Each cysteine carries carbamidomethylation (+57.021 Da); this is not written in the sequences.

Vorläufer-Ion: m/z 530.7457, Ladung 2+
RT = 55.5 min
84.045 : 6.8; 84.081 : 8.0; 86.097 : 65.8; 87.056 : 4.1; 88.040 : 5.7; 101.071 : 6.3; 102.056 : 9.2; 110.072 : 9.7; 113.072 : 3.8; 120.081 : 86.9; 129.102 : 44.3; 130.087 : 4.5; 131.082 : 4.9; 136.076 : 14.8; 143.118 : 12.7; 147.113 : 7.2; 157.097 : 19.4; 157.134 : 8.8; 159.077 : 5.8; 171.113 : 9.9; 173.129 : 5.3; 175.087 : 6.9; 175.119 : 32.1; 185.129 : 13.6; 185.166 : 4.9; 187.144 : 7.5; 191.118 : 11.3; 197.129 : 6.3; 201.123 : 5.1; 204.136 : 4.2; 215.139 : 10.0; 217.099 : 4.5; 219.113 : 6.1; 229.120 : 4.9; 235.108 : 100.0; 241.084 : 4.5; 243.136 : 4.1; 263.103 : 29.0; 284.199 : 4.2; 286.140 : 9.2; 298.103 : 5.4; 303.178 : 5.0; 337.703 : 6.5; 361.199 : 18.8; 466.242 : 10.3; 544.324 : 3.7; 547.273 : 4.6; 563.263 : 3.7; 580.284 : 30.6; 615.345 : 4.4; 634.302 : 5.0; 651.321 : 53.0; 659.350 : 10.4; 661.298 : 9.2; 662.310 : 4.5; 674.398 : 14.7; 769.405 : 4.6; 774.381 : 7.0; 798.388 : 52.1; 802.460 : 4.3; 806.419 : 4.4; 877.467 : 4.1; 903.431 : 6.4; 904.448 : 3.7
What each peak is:
175.119 → y1+
303.178 → y2+
466.242 → y3+
580.284 → y4+
651.321 → y5+
798.388 → y6+
263.103 → b2+
563.263 → y4-NH3+
88.040 → a1+
235.108 → a2+
191.118 → int FA-CO
219.113 → int FA
84.045 → immonium Q-NH3
87.056 → immonium N
101.071 → immonium Q
120.081 → immonium F
136.076 → immonium Y
Best candidate: DFFANYQR
Conf.: 99%
Share of listed intensity explained: 52%
Backbone bonds with an ion: 6 of 7
Order not shown by the fragments: D1-F2

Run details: The sample derives from Methylocystis hydrogenophila. The study tests whether the type IIa methanotroph Methylocystis sp. strain SC2 can use hydrogen together with methane to raise biomass and protein yield. Cultures were grown at different CH4/O2 ratios with or without added H2, and their proteomes were compared by label-free proteomics. Experimental condition: strain: SC2; material: cells. Proteins were cut into peptides with trypsin. The spectra were recorded on Q Exactive.